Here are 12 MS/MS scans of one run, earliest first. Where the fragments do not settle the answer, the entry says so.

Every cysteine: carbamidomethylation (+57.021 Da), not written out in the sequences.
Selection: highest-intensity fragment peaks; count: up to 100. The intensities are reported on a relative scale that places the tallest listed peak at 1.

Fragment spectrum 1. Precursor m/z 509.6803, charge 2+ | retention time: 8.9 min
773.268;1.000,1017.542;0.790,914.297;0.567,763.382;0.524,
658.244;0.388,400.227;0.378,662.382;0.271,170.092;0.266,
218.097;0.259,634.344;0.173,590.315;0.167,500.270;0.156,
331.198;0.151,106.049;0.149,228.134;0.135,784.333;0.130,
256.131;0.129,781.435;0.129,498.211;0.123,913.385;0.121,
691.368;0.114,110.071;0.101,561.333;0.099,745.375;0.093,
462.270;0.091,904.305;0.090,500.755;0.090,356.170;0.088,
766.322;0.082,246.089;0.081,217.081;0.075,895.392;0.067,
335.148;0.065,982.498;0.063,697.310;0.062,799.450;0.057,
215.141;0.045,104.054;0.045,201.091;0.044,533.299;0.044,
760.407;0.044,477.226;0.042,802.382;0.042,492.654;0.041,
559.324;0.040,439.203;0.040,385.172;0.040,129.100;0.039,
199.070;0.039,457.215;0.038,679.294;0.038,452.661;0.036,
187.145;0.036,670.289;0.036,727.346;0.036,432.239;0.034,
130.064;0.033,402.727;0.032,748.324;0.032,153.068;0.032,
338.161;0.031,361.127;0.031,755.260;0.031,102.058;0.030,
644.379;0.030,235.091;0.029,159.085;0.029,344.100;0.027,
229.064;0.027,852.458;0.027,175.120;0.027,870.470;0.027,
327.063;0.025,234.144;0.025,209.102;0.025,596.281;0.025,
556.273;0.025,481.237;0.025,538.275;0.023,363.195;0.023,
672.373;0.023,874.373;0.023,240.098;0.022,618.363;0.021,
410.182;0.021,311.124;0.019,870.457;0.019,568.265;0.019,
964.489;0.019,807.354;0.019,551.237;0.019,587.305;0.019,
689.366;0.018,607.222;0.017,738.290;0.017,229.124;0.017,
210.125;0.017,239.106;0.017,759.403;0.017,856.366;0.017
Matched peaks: 175.120 [y1], 335.148 [y2], 498.211 [y3], 658.244 [y4], 773.268 [y5], 904.305 [y6], 452.661 [y6++], 246.089 [b2], 755.260 [y5-H2O], 229.064 [b2-NH3], 218.097 [a2], 104.054 [imm(M)]
Rank 1: NMDCYCR 0.99
Theoretical neutral mass: 1017.3467 Da | Bond coverage: 6 of 6 | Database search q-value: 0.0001 | Protein's organism: Homo sapiens

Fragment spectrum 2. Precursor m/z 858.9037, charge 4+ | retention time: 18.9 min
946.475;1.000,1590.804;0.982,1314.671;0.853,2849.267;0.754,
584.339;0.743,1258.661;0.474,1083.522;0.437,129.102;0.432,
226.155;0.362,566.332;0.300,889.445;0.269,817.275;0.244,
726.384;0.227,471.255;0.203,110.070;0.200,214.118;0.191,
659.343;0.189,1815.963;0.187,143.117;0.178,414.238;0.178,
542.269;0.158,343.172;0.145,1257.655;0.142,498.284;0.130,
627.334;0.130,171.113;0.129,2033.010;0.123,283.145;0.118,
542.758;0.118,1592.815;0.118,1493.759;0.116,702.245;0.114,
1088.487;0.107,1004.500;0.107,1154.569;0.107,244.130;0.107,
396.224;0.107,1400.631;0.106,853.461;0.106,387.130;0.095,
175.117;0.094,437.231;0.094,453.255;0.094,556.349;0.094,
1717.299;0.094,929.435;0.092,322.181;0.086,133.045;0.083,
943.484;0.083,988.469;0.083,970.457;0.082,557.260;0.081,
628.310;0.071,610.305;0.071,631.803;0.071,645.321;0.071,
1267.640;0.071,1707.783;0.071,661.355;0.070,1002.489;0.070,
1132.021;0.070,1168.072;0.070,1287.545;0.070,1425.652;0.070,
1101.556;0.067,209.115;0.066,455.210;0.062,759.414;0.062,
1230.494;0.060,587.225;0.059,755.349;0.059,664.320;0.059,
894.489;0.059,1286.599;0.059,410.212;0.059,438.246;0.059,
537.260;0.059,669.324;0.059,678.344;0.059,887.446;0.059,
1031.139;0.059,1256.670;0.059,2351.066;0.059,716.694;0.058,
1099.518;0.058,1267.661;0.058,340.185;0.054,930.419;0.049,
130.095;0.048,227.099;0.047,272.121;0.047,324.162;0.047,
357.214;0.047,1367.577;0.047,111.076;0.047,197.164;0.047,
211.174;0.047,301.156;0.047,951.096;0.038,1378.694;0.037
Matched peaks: 175.117 [y1], 498.284 [y4], 726.384 [y6], 889.445 [y7], 946.475 [y8], 1083.522 [y9], 542.269 [y9++], 1154.569 [y10], 1267.661 [y11], 1493.759 [y13], 1590.804 [y14], 1815.963 [y16], 659.343 [y17+++], 2033.010 [y18], 678.344 [y18+++], 716.694 [y19+++], 1132.021 [y20++], 2849.267 [y25], 171.113 [b2], 471.255 [b5], 584.339 [b6], 970.457 [b9], 1099.518 [b10], 610.305 [y5-NH3], 929.435 [y8-NH3], 1378.694 [y12-H2O], 1367.577 [y24-H2O++], 566.332 [b6-H2O], 143.117 [a2], 556.349 [a6], 226.155 [internal PK], 244.130 [internal DK], 340.185 [internal LPE], 357.214 [internal DKL], 414.238 [internal GDKL], 702.245 [internal PECEAD], 110.070 [imm(H)]
Rank 1: AVGDKLPECEADDGCPKPPEIAHGYVEHSVR 0.99
Theoretical neutral mass: 3431.5874 Da | Bond coverage: 20 of 30 | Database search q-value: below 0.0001 | Protein's organism: Homo sapiens

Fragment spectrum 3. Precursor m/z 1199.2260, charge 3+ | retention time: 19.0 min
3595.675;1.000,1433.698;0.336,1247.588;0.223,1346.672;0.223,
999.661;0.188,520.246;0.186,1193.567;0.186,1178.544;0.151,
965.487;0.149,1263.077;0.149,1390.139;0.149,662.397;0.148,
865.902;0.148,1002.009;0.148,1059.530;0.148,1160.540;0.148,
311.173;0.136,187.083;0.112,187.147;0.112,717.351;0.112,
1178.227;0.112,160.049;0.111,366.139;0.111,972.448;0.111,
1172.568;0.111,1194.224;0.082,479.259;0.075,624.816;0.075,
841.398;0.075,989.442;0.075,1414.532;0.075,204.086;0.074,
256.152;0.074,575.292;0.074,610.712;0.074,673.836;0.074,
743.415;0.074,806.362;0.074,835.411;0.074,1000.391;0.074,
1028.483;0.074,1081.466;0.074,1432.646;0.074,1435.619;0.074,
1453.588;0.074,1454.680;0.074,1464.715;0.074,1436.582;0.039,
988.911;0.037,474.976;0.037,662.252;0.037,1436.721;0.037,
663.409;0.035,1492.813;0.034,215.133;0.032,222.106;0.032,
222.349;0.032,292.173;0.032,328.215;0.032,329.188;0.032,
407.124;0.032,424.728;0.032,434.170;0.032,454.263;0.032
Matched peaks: 520.246 [y6], 835.411 [y9], 1059.530 [y11], 1247.588 [y13], 1346.672 [y14], 673.836 [y14++], 1433.698 [y15], 717.351 [y15++], 965.487 [y20++], 1435.619 [b13], 841.398 [b8-H2O], 187.147 [a2], 1193.567 [p-NH3+++], 3595.675 [p], 311.173 [internal PNV]
Rank 1: TLLEGEESRM(ox)SGECAPNVSVSVSTSHTTISGGGSR 0.60

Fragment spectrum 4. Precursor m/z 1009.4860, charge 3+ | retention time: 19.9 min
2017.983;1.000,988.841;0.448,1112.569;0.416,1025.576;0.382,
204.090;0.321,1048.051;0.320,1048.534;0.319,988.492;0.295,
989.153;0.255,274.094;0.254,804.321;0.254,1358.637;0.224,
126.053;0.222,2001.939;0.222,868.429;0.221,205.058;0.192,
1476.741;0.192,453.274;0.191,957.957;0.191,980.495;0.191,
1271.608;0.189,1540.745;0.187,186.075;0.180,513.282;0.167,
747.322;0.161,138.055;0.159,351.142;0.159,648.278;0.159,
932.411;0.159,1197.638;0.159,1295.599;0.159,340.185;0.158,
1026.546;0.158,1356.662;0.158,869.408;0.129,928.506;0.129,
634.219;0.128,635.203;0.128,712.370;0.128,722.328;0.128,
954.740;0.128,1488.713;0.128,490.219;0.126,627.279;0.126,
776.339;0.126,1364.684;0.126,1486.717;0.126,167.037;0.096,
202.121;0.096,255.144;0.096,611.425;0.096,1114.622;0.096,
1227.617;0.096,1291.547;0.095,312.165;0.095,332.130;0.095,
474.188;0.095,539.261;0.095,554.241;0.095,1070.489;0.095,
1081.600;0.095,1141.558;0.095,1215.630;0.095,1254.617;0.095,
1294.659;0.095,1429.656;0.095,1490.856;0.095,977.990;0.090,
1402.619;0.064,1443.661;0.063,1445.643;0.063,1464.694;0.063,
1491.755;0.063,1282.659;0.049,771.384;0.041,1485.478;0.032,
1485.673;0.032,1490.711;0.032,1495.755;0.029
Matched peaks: 928.506 [y8], 513.282 [y9++], 1112.569 [y10], 1227.617 [y11], 1356.662 [y12], 1443.661 [y13], 1540.745 [y14], 1048.051 [y19++], 1254.617 [y23++], 634.219 [b6], 804.321 [b8], 932.411 [b9], 1358.637 [b13], 1486.717 [b14], 957.957 [b18++], 2001.939 [b19], 255.144 [y2-NH3], 312.165 [y3-NH3], 1476.741 [y27-NH3++], 868.429 [b9-CH4SO]
Rank 1: GM(ox)ADQDGLKPTIDKPSEDSPPLEM(ox)LGPR 0.90
Theoretical neutral mass: 3025.4373 Da | Bond coverage: 12 of 27 | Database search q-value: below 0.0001 | Protein's organism: Homo sapiens

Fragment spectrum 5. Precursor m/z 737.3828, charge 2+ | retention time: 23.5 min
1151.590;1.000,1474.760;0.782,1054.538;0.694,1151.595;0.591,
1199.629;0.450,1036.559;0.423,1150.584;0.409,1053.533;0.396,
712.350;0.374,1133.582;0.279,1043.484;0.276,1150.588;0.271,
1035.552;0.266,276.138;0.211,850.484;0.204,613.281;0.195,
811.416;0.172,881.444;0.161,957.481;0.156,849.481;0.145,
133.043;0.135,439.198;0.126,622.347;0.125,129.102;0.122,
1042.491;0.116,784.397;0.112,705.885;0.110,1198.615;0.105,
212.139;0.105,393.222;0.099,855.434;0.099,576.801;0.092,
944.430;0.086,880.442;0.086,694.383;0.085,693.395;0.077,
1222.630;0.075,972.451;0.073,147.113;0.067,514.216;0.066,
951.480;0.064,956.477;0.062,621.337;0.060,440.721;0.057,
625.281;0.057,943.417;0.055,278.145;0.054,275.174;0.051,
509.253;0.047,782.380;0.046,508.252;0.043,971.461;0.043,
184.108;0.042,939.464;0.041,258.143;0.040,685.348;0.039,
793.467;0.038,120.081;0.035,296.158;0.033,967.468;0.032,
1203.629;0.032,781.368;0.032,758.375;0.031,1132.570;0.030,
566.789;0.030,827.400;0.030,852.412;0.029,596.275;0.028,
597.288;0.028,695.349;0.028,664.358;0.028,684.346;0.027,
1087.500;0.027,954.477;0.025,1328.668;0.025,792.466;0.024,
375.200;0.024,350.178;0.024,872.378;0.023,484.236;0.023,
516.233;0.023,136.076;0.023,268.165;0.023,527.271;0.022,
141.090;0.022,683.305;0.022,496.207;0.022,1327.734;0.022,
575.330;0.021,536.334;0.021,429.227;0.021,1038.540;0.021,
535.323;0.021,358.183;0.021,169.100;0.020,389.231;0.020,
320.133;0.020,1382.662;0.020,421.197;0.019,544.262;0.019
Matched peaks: 147.113 [y1], 275.174 [y2], 535.323 [y4], 622.347 [y5], 693.395 [y6], 792.466 [y7], 849.481 [y8], 1035.552 [y9], 1198.615 [y10], 276.138 [b2], 439.198 [b3], 625.281 [b4], 781.368 [b6], 852.412 [b7], 129.102 [y1-H2O], 258.143 [y2-NH3], 212.139 [b2-CH4SO], 375.200 [b3-CH4SO], 421.197 [b3-H2O], 597.288 [a4], 120.081 [imm(F)], 136.076 [imm(Y)]
Rank 1: M(ox)KYWGVASFLQK 0.90
Theoretical neutral mass: 1472.7486 Da | Bond coverage: 9 of 11 | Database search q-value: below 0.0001 | Protein's organism: Homo sapiens

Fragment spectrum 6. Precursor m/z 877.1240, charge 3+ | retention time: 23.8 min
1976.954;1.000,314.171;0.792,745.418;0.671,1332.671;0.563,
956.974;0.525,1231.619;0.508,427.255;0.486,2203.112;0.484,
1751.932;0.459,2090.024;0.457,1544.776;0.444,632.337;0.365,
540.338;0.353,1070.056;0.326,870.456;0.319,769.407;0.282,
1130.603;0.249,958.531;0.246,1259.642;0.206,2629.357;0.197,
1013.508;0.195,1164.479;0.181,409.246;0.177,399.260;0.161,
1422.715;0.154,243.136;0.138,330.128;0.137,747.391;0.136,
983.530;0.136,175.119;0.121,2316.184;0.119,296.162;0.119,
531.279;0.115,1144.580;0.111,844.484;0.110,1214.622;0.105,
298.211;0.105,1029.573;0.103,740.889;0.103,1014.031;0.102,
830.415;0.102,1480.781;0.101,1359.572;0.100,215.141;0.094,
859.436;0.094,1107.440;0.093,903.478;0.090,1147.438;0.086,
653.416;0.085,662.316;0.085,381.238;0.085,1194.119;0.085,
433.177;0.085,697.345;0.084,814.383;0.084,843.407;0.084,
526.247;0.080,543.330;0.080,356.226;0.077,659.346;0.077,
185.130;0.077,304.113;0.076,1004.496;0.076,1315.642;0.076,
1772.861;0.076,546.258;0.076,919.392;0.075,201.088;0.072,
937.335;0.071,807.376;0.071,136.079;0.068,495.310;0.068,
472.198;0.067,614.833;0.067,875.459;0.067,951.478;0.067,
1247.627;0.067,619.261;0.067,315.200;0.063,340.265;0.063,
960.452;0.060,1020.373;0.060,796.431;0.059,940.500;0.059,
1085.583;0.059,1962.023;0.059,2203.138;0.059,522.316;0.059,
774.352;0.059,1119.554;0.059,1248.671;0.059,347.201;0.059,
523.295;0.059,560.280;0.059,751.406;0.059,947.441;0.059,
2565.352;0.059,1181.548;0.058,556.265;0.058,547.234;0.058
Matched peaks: 175.119 [y1], 347.201 [y3], 543.330 [y5], 747.391 [y7], 875.459 [y8], 1119.554 [y10], 560.280 [y10++], 1247.627 [y11], 1544.776 [y14], 830.415 [y15++], 1772.861 [y16], 960.452 [y17++], 1976.954 [y18], 2090.024 [y19], 2203.112 [y20], 2316.184 [y21], 1194.119 [y22++], 243.136 [b2], 314.171 [b3], 427.255 [b4], 540.338 [b5], 653.416 [b6], 1085.583 [b10], 1480.781 [y14-CH4SO], 296.162 [b3-H2O], 409.246 [b4-H2O], 215.141 [a2], 399.260 [a4], 2629.357 [p], 298.211 [internal LAI], 433.177 [internal GM(ox)LD]
Rank 1: ELAILLGM(ox)LDPAEKDEKGM(ox)PVTAR 0.99
Theoretical neutral mass: 2628.3503 Da | Bond coverage: 16 of 23 | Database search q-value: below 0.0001 | Protein's organism: Homo sapiens

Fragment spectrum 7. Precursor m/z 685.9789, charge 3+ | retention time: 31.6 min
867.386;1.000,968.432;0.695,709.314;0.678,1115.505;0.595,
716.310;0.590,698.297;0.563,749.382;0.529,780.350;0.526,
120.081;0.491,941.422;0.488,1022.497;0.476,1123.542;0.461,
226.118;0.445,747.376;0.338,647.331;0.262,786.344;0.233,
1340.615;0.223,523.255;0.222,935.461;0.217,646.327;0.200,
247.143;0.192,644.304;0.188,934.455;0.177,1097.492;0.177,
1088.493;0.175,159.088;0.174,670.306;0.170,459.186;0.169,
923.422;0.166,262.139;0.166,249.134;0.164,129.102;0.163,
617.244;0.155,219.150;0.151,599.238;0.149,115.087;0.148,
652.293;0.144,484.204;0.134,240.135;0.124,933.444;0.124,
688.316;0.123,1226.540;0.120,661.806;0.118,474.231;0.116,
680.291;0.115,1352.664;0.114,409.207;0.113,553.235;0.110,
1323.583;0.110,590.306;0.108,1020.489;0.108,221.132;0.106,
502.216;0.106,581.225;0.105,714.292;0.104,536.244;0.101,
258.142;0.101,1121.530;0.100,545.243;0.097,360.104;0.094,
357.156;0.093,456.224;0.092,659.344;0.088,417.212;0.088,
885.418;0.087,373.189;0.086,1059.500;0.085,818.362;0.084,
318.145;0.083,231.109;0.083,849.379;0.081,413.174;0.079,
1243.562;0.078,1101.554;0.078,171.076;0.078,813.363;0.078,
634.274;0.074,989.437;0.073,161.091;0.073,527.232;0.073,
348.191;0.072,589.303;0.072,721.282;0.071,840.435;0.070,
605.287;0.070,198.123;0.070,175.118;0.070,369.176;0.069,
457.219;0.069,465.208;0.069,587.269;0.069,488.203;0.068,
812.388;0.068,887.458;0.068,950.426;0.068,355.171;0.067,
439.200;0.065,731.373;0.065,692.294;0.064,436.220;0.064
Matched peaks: 262.139 [y2], 409.207 [y3], 523.255 [y4], 652.293 [y5], 709.314 [y6], 780.350 [y7], 867.386 [y8], 968.432 [y9], 1115.505 [y10], 1243.562 [y11], 1340.615 [y12], 258.142 [b2], 502.216 [b4], 617.244 [b5], 716.310 [b6], 813.363 [b7], 941.422 [b8], 1088.493 [b9], 129.102 [y1-H2O], 692.294 [y6-NH3], 849.379 [y8-H2O], 950.426 [y9-H2O], 1097.492 [y10-H2O], 1226.540 [y11-NH3], 1323.583 [y12-NH3], 661.806 [y12-H2O++], 240.135 [b2-H2O], 369.176 [b3-H2O], 484.204 [b4-H2O], 599.238 [b5-H2O], 698.297 [b6-H2O], 923.422 [b8-H2O], 688.316 [a6], 198.123 [internal PQ-CO], 226.118 [internal PQ], 360.104 [internal EDD], 373.189 [internal PQF], 488.203 [internal KEDD], 120.081 [imm(F)]
Rank 1: EKEDDVPQFTSAGENFDK 0.99
Theoretical neutral mass: 2054.9069 Da | Bond coverage: 14 of 17 | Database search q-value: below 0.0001 | Protein's organism: Homo sapiens

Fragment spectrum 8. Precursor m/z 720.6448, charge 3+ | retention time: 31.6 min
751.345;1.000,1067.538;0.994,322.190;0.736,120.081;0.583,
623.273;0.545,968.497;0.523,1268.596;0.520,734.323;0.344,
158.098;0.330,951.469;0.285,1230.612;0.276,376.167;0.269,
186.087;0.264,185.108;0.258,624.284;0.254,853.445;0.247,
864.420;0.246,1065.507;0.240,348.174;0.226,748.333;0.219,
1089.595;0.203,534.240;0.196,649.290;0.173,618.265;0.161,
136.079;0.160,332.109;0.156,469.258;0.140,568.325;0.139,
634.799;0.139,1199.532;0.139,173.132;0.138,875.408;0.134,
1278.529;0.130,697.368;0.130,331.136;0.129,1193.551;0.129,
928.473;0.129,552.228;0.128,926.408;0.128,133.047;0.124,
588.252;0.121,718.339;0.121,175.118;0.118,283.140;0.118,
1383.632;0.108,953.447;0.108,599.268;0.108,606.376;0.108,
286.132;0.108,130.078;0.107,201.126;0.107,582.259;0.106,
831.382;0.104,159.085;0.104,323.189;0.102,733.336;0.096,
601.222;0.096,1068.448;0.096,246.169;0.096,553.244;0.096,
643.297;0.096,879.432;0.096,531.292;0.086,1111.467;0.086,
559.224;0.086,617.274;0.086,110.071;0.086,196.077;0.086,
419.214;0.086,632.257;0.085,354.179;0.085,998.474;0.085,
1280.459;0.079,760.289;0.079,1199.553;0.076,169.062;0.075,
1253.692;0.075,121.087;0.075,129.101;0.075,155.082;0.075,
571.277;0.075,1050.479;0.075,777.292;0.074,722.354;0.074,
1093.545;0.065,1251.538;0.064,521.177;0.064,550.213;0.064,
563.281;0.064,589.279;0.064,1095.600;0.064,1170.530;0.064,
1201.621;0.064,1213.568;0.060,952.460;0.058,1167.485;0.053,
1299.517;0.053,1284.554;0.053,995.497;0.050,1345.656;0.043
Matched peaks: 175.118 [y1], 322.190 [y2], 623.273 [y5], 751.345 [y6], 376.167 [y6++], 864.420 [y7], 951.469 [y8], 1065.507 [y9], 1383.632 [y12], 186.087 [b2], 617.274 [b6], 777.292 [b7], 534.240 [y4-H2O], 733.336 [y6-H2O], 734.323 [y6-NH3], 169.062 [b2-NH3], 599.268 [b6-H2O], 760.289 [b7-NH3], 589.279 [a6], 120.081 [imm(F)]
Rank 1: GQTCGLCGNFNSIQADDFR 0.99
Theoretical neutral mass: 2158.9160 Da | Bond coverage: 10 of 18 | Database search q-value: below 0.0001 | Protein's organism: Homo sapiens

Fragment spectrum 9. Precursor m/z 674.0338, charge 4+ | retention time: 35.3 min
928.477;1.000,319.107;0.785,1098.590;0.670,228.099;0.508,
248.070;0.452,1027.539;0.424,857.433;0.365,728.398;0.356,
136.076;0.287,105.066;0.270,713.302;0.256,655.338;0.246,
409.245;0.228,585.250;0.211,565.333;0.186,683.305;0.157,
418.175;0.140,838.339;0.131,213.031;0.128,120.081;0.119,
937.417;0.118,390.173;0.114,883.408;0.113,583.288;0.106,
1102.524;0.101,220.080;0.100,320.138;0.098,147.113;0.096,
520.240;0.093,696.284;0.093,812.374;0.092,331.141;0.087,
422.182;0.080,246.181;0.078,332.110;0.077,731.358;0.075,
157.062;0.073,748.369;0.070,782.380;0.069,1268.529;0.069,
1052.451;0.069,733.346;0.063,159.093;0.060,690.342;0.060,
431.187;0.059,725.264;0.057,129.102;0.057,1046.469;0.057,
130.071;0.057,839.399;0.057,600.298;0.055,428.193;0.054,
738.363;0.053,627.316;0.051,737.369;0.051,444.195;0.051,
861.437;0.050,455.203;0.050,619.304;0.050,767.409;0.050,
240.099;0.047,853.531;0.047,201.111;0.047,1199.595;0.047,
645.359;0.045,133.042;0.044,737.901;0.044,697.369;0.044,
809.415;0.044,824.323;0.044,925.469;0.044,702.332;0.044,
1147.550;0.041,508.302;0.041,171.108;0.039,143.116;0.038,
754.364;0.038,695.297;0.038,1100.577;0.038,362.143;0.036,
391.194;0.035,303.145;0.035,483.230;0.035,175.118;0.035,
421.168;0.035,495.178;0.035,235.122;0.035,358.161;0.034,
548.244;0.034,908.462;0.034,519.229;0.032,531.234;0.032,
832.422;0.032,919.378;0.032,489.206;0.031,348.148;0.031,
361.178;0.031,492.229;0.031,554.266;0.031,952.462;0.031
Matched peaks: 175.118 [y1], 422.182 [y3], 585.250 [y4], 713.302 [y5], 812.374 [y6], 883.408 [y7], 1046.469 [y8], 725.264 [b6], 838.339 [b7], 937.417 [b8], 1052.451 [b9], 1268.529 [b11], 824.323 [b14++], 695.297 [y5-H2O], 696.284 [y5-NH3], 348.148 [y5-H2O++], 919.378 [y15-H2O++], 133.042 [imm(C(cam))], 136.076 [imm(Y)], 159.093 [imm(W)]
Rank 1: GNDDHWIVDTDYDTYAVQYSCR 0.99
Theoretical neutral mass: 2692.1136 Da | Bond coverage: 12 of 21 | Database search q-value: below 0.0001 | Protein's organism: Homo sapiens

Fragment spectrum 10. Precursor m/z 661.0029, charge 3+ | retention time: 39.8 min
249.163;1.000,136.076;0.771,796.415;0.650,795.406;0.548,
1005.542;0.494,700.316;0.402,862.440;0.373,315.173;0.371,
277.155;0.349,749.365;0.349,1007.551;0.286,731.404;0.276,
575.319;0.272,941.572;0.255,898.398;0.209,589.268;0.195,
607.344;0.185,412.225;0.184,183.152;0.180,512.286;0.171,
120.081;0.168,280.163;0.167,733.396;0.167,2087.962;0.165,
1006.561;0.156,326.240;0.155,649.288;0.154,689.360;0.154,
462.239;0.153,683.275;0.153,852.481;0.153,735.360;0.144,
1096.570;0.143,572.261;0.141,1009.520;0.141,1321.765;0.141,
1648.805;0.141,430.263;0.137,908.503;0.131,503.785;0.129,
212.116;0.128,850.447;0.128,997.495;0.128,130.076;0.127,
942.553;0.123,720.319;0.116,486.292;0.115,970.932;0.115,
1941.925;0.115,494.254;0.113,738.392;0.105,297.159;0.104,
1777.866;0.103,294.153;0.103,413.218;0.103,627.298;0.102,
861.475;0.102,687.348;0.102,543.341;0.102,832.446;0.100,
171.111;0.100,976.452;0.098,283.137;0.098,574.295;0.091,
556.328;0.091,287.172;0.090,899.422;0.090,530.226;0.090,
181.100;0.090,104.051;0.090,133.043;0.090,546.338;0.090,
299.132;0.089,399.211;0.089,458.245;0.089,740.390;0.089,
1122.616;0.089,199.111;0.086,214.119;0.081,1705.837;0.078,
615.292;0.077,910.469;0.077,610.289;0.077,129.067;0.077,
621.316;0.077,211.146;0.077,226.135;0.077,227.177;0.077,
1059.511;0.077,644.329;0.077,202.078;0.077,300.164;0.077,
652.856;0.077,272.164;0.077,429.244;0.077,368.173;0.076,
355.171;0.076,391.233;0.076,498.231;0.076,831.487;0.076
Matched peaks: 294.153 [y2], 607.344 [y5], 738.392 [y6], 795.406 [y7], 908.503 [y8], 1005.542 [y9], 277.155 [b2], 976.452 [b8], 430.263 [y4-CH4SO], 249.163 [a2], 512.286 [internal PLGMI], 104.051 [imm(M)], 133.043 [imm(C(cam))], 136.076 [imm(Y)]
Rank 1: IYPTVNCQPLGMISLM(ox)K 0.90
Theoretical neutral mass: 1979.9883 Da | Bond coverage: 7 of 16 | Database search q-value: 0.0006 | Protein's organism: Homo sapiens

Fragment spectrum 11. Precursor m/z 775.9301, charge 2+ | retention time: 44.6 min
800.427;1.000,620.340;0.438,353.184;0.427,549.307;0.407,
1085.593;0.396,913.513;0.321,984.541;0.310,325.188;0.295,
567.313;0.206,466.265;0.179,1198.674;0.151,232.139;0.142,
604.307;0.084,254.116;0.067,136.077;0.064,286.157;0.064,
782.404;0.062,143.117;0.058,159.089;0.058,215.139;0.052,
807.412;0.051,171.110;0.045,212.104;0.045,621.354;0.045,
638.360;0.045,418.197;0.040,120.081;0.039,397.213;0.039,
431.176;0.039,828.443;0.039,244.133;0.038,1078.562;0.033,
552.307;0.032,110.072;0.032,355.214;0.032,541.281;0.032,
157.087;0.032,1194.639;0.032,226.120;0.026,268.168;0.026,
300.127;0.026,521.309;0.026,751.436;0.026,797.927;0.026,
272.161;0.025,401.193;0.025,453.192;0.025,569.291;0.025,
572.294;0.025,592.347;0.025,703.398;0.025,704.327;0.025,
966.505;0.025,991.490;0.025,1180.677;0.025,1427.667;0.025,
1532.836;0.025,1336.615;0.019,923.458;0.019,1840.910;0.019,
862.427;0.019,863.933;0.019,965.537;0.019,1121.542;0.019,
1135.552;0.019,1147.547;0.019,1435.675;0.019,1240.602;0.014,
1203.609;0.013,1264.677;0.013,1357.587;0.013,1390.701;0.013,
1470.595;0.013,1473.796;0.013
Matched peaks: 567.313 [y5], 638.360 [y6], 541.281 [y10++], 1194.639 [y11], 244.133 [b2], 913.513 [b8], 984.541 [b9], 621.354 [b12++], 549.307 [y5-H2O], 620.340 [y6-H2O], 226.120 [b2-H2O], 272.161 [internal LSA], 136.077 [imm(Y)]
Rank 1: DKLLSAERAVTGYK 0.70; or KDLLSAERAVTGYK 0.05

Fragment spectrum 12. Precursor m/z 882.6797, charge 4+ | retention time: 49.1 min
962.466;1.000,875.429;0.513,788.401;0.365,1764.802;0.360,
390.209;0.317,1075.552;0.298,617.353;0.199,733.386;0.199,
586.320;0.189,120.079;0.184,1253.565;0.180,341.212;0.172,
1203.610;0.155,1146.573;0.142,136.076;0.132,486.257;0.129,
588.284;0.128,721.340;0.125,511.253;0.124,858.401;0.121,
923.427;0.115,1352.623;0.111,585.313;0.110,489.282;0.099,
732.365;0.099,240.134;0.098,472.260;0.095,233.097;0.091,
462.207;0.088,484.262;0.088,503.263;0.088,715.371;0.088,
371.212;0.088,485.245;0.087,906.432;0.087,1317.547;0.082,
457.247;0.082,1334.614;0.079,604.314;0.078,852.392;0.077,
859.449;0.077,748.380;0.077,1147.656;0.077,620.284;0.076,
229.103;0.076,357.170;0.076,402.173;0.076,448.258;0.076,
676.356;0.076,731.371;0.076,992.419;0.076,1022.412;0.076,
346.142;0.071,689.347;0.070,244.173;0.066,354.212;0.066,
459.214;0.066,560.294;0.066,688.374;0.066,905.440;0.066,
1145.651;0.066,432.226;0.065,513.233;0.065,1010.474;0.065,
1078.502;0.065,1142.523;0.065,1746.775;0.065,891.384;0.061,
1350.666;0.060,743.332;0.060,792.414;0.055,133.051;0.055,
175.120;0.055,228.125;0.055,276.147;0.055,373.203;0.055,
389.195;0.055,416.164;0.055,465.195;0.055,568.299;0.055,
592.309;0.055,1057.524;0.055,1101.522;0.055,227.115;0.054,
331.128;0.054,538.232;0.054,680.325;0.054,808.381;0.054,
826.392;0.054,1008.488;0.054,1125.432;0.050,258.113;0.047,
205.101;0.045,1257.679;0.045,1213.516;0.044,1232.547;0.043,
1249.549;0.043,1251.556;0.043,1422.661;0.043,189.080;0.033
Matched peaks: 175.120 [y1], 390.209 [y3], 489.282 [y4], 731.371 [y7], 788.401 [y8], 875.429 [y9], 962.466 [y10], 1075.552 [y11], 1146.573 [y12], 1203.610 [y13], 1350.666 [y14], 233.097 [b2], 588.284 [b6], 852.392 [b8], 923.427 [b9], 1010.474 [b10], 1253.565 [b12], 1352.623 [b13], 472.260 [y4-NH3], 858.401 [y9-NH3], 1057.524 [y11-H2O], 1334.614 [b13-H2O], 205.101 [a2], 331.128 [internal SDQ], 120.079 [imm(F)], 136.076 [imm(Y)]
Rank 1: MTGGLQTYASDQVQNNGLIDAFGALSSGNGAVSQR 0.99
Theoretical neutral mass: 3526.6747 Da | Bond coverage: 18 of 34 | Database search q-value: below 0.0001 | Protein's organism: Homo sapiens

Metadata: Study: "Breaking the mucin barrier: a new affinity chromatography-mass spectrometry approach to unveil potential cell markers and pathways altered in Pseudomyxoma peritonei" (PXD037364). Species listed for the study: Homo sapiens and Trypanosoma cruzi cruzi. Proteins were cut into peptides with trypsin. Spectrometer: TripleTOF 6600.